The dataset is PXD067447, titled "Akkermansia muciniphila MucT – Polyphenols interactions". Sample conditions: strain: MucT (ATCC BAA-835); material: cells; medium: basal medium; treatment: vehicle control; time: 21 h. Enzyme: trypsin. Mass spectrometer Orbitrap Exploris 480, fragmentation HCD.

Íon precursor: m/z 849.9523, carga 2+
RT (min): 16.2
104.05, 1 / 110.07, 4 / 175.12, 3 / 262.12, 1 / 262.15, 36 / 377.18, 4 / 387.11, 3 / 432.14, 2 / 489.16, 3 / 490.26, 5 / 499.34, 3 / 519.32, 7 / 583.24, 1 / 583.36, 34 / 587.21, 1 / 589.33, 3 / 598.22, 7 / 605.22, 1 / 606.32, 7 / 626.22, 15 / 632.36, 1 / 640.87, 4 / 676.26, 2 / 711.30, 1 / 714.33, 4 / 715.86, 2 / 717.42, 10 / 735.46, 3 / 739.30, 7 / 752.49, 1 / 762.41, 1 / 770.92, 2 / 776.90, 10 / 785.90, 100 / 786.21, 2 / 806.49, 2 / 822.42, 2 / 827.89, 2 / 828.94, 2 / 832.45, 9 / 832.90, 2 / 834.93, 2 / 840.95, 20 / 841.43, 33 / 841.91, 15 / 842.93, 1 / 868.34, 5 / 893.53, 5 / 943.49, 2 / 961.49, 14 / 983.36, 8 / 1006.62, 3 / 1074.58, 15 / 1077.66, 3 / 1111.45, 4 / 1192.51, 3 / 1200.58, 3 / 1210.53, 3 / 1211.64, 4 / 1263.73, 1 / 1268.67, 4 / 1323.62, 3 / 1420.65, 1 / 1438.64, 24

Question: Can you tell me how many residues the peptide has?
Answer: 16 residues.

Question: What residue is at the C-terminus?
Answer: That is lysine (K).

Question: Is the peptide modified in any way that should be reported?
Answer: None to report.

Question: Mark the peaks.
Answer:
104.05	M immonium
499.34	y4
583.36	y11^2
587.21	b6-H2O
605.22	b6
632.36	y12-NH3^2
640.87	y12^2
676.26	b7
735.46	y6-NH3
752.49	y6
762.41	y14-NH3^2
770.92	y14^2
776.90	b15^2
806.49	y7-NH3
840.95	p-H2O^2
841.43	p-NH3^2
893.53	y8-NH3
1006.62	y9-NH3
1077.66	y10-NH3
1200.58	b12
1263.73	y12-NH3

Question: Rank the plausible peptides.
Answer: ASMEDAALSAPRPVRK - 99%

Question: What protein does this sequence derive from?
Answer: Cell divisionFtsK/SpoIIIE (Amuc_2076, B2UPB4), residues 204 to 219.